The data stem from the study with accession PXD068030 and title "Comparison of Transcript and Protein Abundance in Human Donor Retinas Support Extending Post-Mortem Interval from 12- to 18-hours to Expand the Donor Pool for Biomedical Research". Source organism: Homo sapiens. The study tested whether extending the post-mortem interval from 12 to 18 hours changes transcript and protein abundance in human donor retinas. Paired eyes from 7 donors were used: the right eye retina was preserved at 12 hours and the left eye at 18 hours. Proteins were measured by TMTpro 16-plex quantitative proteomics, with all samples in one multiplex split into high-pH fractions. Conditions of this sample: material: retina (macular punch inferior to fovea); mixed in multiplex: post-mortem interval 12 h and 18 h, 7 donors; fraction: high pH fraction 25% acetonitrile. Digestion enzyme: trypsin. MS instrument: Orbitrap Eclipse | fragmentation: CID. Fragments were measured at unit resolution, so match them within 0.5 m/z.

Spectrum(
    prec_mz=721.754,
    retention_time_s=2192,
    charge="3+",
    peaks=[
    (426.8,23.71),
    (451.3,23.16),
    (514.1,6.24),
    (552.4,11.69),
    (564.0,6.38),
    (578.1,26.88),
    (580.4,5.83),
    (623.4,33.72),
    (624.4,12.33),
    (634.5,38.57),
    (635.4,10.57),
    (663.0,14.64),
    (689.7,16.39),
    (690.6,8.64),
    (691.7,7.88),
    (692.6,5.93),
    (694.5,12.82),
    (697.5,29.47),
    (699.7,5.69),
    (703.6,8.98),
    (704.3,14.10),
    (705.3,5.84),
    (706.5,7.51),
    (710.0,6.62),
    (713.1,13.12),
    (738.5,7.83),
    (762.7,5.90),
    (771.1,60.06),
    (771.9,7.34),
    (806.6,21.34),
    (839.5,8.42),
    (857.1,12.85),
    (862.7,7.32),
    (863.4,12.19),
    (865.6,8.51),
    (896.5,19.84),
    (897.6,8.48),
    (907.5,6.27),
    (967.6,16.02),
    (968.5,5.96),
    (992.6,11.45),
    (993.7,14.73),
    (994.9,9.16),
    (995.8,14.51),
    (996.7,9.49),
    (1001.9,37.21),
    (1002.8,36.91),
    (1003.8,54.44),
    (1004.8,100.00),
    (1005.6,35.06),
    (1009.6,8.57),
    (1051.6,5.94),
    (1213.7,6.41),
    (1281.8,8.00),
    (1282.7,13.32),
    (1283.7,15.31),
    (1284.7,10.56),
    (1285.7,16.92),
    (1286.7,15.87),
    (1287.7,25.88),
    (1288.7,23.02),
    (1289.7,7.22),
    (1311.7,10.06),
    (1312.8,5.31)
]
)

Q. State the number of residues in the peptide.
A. It contains 12 residues.

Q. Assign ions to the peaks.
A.
- y_1, 451.3
- y_2, 552.4
- y_3, 623.4
- y_4, 738.5
- y_5, 839.5
- y_6, 896.5
- y_7, 1009.6
- y_10, 1311.7
- b_2++, 426.8
- b_4++, 514.1
- b_5++, 578.1
- b_6++, 634.5
- b_7++, 663.0
- b_9++, 771.1
- b_10++, 806.6
- b_11++, 857.1
- y_7-NH3, 992.6
- y_3 iso1, 624.4
- y_6 iso1, 897.6
- y_10 iso1, 1312.8

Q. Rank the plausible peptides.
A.
- [TMTpro]-K[TMTpro]DSSQLGTDATK[TMTpro] (prob. 99%)

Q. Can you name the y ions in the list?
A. y1, y2, y3, y4, y5, y6, y7 and y10.

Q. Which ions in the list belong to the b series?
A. b2, b4, b5, b6, b7, b9, b10 and b11.